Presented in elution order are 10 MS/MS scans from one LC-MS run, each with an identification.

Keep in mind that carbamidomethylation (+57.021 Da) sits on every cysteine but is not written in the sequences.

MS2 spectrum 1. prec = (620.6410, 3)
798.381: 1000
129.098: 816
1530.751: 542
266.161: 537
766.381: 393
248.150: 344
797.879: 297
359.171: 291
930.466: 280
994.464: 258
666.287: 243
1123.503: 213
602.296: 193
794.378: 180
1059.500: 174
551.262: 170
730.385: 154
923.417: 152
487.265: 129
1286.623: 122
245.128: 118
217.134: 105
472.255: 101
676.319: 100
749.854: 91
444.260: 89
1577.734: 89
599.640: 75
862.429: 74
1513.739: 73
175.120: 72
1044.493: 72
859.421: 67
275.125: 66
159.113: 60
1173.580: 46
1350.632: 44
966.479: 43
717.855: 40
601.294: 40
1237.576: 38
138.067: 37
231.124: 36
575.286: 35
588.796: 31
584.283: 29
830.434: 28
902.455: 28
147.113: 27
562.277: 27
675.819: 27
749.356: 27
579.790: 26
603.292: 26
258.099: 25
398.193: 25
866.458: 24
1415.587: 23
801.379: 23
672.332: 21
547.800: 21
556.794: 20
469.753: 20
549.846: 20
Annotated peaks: y1 +R = 175.12; y4 +QM(+15.99)T = 551.26; y5 +D = 666.29; y6 +K = 794.38; y7 +E = 923.42; y8 +A = 994.46; y9 +E = 1123.50; y11 +NL = 1350.63; y11(2+) = 675.82; y12(2+) +F = 749.36; y13(2+) +P = 797.88; b2 +HK = 266.16; b7 = 866.46; y4-64 = 487.27; y6-64 = 730.39; y7-64 = 859.42; y8-64 = 930.47; y9-64 = 1059.50; y13-64 = 1530.75; y13-17 = 1577.73; b2-18 = 248.15; internal-PFN = 359.17; internal-PFNL = 472.26; internal-PFNLE = 601.29; internal-PFNLEA = 672.33
Proposed peptides: {"HKPFNLEAEKDQM(+15.99)TR": "99%"}

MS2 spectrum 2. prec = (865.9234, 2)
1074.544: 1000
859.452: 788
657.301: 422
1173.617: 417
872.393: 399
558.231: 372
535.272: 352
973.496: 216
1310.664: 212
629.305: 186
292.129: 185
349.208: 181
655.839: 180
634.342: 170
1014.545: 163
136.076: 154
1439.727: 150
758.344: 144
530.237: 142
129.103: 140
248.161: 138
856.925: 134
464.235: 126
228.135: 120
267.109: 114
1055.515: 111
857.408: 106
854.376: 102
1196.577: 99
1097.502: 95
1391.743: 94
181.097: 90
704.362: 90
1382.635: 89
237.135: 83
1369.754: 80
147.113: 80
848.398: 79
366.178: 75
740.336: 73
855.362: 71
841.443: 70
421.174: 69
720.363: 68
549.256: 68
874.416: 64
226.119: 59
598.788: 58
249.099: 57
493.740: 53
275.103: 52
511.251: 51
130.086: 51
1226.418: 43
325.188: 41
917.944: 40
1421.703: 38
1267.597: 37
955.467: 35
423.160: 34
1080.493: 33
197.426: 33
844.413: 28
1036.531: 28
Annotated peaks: y1 +K = 147.11; y2 +T = 248.16; y3 +T = 349.21; y4 +D = 464.24; y5 +A = 535.27; y6 +V = 634.34; y8 +PQ = 859.45; y9 +N = 973.50; y10 +T = 1074.54; y11 +V = 1173.62; y12 +H = 1310.66; y12(2+) = 655.84; y13 +E = 1439.73; y13(2+) = 720.36; b2 +YQ = 292.13; b3 +E = 421.17; b4 +H = 558.23; b5 +V = 657.30; b6 +T = 758.34; b7 +N = 872.39; b9 +PQ = 1097.50; b9(2+) = 549.26; b10 +V = 1196.58; b10(2+) = 598.79; b11 +A = 1267.60; b12 +D = 1382.64; y1-18 = 129.10; y1-17 = 130.09; y8-18 = 841.44; y13-18 = 1421.70; b2-17 = 275.10; b6-18 = 740.34; b7-18 = 854.38; b7-17 = 855.36; a4 = 530.24; a5 = 629.31; prec-18(2+) = 856.93; prec-17(2+) = 857.41; internal-PQ = 226.12; internal-QV = 228.14; internal-HV = 237.14; internal-EH-18 = 249.10; internal-EH = 267.11; internal-PQV = 325.19; internal-EHV = 366.18; internal-PQVAD = 511.25; immonium Y = 136.08
Proposed peptides: {"YQEHVTNPQVADTTK": "99%"}

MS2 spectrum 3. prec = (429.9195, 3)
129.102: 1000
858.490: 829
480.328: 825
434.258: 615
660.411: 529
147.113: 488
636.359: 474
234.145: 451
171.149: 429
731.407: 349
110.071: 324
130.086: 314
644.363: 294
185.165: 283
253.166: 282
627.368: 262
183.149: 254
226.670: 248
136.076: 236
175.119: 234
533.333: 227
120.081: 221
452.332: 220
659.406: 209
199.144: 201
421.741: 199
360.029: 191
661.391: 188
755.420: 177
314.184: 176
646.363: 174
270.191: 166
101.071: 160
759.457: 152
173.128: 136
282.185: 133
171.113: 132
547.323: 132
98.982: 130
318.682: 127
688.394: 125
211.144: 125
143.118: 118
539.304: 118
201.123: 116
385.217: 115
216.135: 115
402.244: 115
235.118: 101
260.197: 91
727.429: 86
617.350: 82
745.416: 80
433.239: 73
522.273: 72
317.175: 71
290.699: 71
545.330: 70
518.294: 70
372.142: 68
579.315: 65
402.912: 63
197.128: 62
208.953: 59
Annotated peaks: y1 +K = 147.11; y2 +S = 234.15; y4 +SL = 434.26; y5 +V = 533.33; y6 +Q = 661.39; b2 +IR = 270.19; b4 +PI = 480.33; b5 +M(+15.99) = 627.37; b5(2+) = 314.18; b6 +Q = 755.42; y1-18 = 129.10; y1-17 = 130.09; y2-18 = 216.14; y6-17 = 644.36; y10-17(2+) = 579.32; b2-17 = 253.17; b3-18(2+) = 175.12; a4 = 452.33; a6 = 727.43; immonium Q = 101.07
Proposed peptides: {"IRPIM(+15.99)QVSLSK": "99%"}

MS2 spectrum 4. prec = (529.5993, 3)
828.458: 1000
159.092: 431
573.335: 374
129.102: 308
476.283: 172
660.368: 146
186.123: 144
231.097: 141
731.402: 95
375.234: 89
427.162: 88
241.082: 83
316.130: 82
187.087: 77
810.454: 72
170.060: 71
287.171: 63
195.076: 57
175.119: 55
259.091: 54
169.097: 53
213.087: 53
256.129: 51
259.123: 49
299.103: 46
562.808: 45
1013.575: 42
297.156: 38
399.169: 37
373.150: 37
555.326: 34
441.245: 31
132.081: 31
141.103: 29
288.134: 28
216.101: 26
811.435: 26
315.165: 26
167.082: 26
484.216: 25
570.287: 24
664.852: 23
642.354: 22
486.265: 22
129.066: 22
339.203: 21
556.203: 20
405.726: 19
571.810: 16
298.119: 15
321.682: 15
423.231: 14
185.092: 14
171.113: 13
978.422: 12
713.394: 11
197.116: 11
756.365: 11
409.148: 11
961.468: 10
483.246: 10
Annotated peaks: y1 +R = 175.12; y3 +SI = 375.23; y4 +T = 476.28; y5 +P = 573.34; y5(2+) = 287.17; y6 +S = 660.37; y7 +A = 731.40; y8 +P = 828.46; y10 +GK = 1013.58; y11(2+) +E = 571.81; y12(2+) +W = 664.85; b2 +EE = 259.09; y5-18 = 555.33; y6-18 = 642.35; y6-18(2+) = 321.68; y7-18 = 713.39; y8-18 = 810.45; y8-17 = 811.44; y8-18(2+) = 405.73; y11-18(2+) = 562.81; b2-18 = 241.08; b3-18 = 427.16; b4-18 = 556.20; a2 = 231.10; internal-PA-28 = 141.10; internal-SP-18 = 167.08; internal-PA = 169.10; internal-SP = 185.09; internal-GK = 186.12; internal-PAS = 256.13; internal-EW-28 = 288.13; internal-EGK-18 = 297.16; internal-EW-18 = 298.12; internal-EGK = 315.17; internal-EW = 316.13; internal-WEG = 373.15; immonium W = 159.09
Proposed peptides: {"EEWEGKPASPTSIR": "99%"}

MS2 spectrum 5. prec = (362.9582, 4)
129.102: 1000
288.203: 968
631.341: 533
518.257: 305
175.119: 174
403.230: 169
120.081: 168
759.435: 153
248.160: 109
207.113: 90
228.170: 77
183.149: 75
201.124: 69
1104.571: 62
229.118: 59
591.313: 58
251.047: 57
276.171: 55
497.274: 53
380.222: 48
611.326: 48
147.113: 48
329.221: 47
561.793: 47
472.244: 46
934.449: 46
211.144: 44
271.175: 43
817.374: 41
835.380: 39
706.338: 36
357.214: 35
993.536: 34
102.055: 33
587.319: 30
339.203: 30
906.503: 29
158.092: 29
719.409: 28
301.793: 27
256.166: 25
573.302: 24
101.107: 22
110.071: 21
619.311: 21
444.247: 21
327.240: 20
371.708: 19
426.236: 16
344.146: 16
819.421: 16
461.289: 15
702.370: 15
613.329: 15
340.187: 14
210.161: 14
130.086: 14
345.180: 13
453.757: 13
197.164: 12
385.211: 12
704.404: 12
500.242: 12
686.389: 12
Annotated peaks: y1 +R = 175.12; y2 +L = 288.20; y3 +D = 403.23; y4 +D = 518.26; y5 +L = 631.34; y6 +K = 759.44; y6(2+) = 380.22; y7 +F = 906.50; y7(2+) = 453.76; y8 +S = 993.54; y8(2+) = 497.27; y9(2+) +E = 561.79; y10(2+) +V = 611.33; b2 +VK = 228.17; b3 +V = 327.24; y1-17 = 158.09; y2-17 = 271.18; y4-18 = 500.24; y5-18 = 613.33; y6-17(2+) = 371.71; y9-18 = 1104.57; b2-18 = 210.16; b2-17 = 211.14; internal-VE-28 = 201.12; internal-VE = 229.12; internal-FK = 276.17; internal-KVE-18 = 339.20; internal-LDD = 344.15; internal-KVE = 357.21; internal-KVES = 444.25; immonium K = 101.11; immonium E = 102.06; immonium F = 120.08
Proposed peptides: {"VKVESFKLDDLR": "98%"}

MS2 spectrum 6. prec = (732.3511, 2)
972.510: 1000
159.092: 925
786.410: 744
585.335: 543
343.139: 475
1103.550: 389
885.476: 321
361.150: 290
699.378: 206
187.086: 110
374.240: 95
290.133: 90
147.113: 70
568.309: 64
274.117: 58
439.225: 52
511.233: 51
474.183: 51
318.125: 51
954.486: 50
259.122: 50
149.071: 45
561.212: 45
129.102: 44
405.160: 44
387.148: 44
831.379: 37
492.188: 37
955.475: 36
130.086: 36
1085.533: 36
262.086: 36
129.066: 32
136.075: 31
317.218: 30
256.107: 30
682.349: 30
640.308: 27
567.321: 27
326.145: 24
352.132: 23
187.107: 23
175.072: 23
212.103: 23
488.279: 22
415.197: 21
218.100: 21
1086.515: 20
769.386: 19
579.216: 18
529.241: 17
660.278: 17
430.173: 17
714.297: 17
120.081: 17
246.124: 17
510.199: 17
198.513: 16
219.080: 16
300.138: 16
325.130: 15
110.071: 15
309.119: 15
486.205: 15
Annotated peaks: y1 +K = 147.11; y3 +GI = 317.22; y4 +G = 374.24; y5 +N = 488.28; y6 +P = 585.34; y7 +N = 699.38; y8 +S = 786.41; y9 +V = 885.48; y10 +S = 972.51; y11 +M = 1103.55; b2 +SS = 175.07; b3 +W = 361.15; b4 +M = 492.19; y1-18 = 129.10; y1-17 = 130.09; y6-17 = 568.31; y7-17 = 682.35; y8-17 = 769.39; y10-17 = 955.48; y11-18 = 1085.53; y11-17 = 1086.52; b3-18 = 343.14; b4-18 = 474.18; b5-18 = 561.21; b6-18 = 660.28; internal-SV = 187.11; internal-NP = 212.10; internal-MS = 219.08; internal-SW-28 = 246.12; internal-SW-18 = 256.11; internal-SW = 274.12; internal-WM-28 = 290.13; internal-WM = 318.13; internal-NPN = 326.15; internal-SWM-18 = 387.15; internal-SWM = 405.16; immonium W = 159.09
Proposed peptides: {"SSWMSVSNPNGGIK": "99%"}

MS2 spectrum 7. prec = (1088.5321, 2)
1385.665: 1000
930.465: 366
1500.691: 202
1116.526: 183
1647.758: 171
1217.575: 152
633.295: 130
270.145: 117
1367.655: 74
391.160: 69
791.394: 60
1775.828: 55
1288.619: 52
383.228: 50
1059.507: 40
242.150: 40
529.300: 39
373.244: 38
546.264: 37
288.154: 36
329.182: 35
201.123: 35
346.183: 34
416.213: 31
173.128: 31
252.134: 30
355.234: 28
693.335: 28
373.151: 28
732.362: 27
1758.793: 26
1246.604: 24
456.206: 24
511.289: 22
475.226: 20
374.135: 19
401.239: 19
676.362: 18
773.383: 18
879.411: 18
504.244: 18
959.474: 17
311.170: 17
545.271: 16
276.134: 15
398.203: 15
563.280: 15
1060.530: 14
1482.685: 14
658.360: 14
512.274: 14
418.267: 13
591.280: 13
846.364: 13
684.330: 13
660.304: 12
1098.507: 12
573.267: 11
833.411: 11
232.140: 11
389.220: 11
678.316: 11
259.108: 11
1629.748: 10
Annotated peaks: y2 +GR = 232.14; y3 +N = 346.18; y4 +E = 475.23; y5 +A = 546.26; y6 +S = 633.30; y7 +V = 732.36; y8 +T = 833.41; y9 +P = 930.47; y10 +E = 1059.51; y11 +G = 1116.53; y12 +T = 1217.58; y13 +A = 1288.62; y14 +P = 1385.67; y14(2+) = 693.34; y15 +D = 1500.69; y16 +F = 1647.76; y17 +Q = 1775.83; b2 +LS = 201.12; b3 +S = 288.15; b4 +I = 401.24; b5 +Q = 529.30; b6 +F = 676.36; b7 +D = 791.39; b9 +PA = 959.47; b10 +T = 1060.53; b12 +GE = 1246.60; y11-18 = 1098.51; y14-18 = 1367.66; y14-18(2+) = 684.33; y15-18 = 1482.69; y16-18 = 1629.75; y17-17 = 1758.79; y17-18(2+) = 879.41; b3-18 = 270.15; b4-18 = 383.23; b5-18 = 511.29; b5-17 = 512.27; b6-18 = 658.36; b7-18 = 773.38; a2 = 173.13; a4 = 373.24; internal-IQ = 242.15; internal-QF = 276.13; internal-SIQ-18 = 311.17; internal-SIQ = 329.18; internal-IQF = 389.22; internal-QFD = 391.16; internal-SSIQ = 416.21; internal-PATGE = 456.21; internal-IQFD = 504.24
Proposed peptides: {"LSSIQFDPATGEPTVSAENGR": "99%"}

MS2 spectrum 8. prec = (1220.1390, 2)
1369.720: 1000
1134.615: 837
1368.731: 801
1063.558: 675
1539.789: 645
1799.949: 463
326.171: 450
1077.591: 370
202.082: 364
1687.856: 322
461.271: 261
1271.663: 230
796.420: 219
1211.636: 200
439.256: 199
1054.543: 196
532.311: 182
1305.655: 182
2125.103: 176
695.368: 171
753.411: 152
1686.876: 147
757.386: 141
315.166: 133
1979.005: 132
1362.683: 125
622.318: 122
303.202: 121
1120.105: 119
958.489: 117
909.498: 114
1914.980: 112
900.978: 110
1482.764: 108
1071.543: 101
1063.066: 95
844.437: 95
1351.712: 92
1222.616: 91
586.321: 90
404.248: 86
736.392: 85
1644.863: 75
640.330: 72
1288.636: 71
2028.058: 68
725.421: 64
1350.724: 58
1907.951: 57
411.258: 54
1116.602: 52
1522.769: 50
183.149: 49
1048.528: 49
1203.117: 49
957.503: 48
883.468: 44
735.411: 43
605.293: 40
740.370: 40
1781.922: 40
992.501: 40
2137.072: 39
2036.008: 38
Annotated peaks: y3 +GVK = 303.20; y4 +T = 404.25; y5 +G = 461.27; y6 +A = 532.31; y7 +Y = 695.37; y8 +T = 796.42; y9 +L = 909.50; y11 +PA = 1077.59; y12 +G = 1134.62; y13 +H = 1271.66; y14 +P = 1368.73; y15 +N = 1482.76; y16 +G = 1539.79; y17 +F = 1686.88; y18 +L = 1799.95; y19 +D = 1914.98; y20 +L = 2028.06; y21 +P = 2125.10; y21(2+) = 1063.07; b2 +SN = 202.08; b3 +L = 315.17; b6 +PLD = 640.33; b7 +L = 753.41; b9 +FG = 957.50; b10 +N = 1071.54; b12 +PH = 1305.66; b13 +G = 1362.68; b18 = 1907.95; b19 +A = 1979.01; b20 +G = 2036.01; b21 +T = 2137.07; y12-18 = 1116.60; y14-18 = 1350.72; y14-17 = 1351.71; y16-17 = 1522.77; y18-18 = 1781.92; y21-17(2+) = 1054.54; b6-18 = 622.32; b7-18 = 735.41; b7-17 = 736.39; b8-17 = 883.47; b12-17 = 1288.64; b15-17(2+) = 757.39; a7 = 725.42; prec-17(2+) = 1211.64; internal-PLD = 326.17; internal-LPLD = 439.26; internal-PLDLF = 586.32
Proposed peptides: {"SNLPLDLFGNPHGPALTYAGTGVK": "99%"}

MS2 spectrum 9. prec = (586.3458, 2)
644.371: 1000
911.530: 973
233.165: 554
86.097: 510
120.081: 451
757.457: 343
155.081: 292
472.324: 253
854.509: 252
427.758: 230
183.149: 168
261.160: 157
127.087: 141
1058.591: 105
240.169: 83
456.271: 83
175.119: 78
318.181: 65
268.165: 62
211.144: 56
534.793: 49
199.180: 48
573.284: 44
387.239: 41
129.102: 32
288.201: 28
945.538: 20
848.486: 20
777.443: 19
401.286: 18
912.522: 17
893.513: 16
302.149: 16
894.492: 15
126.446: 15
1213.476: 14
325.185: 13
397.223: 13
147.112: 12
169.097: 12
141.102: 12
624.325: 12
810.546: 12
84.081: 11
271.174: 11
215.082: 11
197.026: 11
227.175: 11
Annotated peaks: y1 +R = 175.12; y2 +L = 288.20; y3 +L = 401.29; y4 +A = 472.32; y6 +GD = 644.37; y7 +I = 757.46; y8 +P = 854.51; y8(2+) = 427.76; y9 +G = 911.53; y9(2+) = 456.27; y10 +F = 1058.59; b2 +LF = 261.16; b3 +G = 318.18; y2-17 = 271.17; y9-18 = 893.51; b4-18 = 397.22; a2 = 233.17; internal-GP-28 = 127.09; internal-GP = 155.08; internal-PI-28 = 183.15; internal-LL-28 = 199.18; internal-PI = 211.14; internal-LL = 227.18; internal-GPI = 268.17; internal-FGP = 302.15; internal-GPIG = 325.19; immonium L/I = 86.10; immonium F = 120.08
Proposed peptides: {"LFGPIGDALLR": "99%"}

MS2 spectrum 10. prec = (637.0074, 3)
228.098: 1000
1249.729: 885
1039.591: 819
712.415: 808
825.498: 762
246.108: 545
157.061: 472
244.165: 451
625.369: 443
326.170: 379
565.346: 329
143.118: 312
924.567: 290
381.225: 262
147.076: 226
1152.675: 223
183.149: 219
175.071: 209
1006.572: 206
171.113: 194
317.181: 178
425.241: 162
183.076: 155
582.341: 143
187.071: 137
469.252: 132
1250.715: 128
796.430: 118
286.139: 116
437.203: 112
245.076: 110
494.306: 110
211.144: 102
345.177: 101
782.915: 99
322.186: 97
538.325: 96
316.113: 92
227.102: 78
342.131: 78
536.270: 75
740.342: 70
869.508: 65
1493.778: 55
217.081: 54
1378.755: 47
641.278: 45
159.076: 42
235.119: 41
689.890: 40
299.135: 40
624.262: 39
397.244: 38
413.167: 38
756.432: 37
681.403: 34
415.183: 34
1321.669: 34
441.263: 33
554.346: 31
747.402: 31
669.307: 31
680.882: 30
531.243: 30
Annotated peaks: y2 +PK = 244.17; y3 +H = 381.23; y4 +L = 494.31; y5 +A = 565.35; y6 +F = 712.42; y7 +L = 825.50; y8 +V = 924.57; y9 +D = 1039.59; y10 +I = 1152.68; y11 +P = 1249.73; y11(2+) = 625.37; y12(2+) +E = 689.89; y13(2+) +D = 747.40; y14(2+) +A = 782.92; b2 +SS = 175.07; b3 +A = 246.11; b4 +V = 345.18; b6 +AD = 531.24; y12-18(2+) = 680.88; b2-18 = 157.06; b3-18 = 228.10; a2 = 147.08; a4 = 317.18; internal-AV-28 = 143.12; internal-SA = 159.08; internal-AV = 171.11; internal-PI-28 = 183.15; internal-AD = 187.07; internal-PI = 211.14; internal-DE-28 = 217.08; internal-EP = 227.10; internal-HP = 235.12; internal-DE = 245.08; internal-VAD = 286.14; internal-ADE = 316.11; internal-ALH = 322.19; internal-PID = 326.17; internal-DEP = 342.13; internal-ADEP = 413.17; internal-VADE = 415.18; internal-PIDV = 425.24; internal-FALH = 469.25; internal-PIDVL = 538.33
Proposed peptides: {"SSAVADEPIDVLFALHPK": "99%"}

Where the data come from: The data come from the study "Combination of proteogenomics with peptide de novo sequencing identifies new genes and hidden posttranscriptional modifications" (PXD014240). Sample from Sordaria macrospora. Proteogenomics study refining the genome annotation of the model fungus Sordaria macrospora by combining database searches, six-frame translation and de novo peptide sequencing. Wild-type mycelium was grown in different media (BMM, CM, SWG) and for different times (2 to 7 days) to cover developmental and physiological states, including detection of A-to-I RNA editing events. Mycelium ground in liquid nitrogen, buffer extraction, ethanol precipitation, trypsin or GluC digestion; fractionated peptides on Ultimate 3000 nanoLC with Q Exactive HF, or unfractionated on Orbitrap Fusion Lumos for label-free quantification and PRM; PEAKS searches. The proteins were cleaved with trypsin.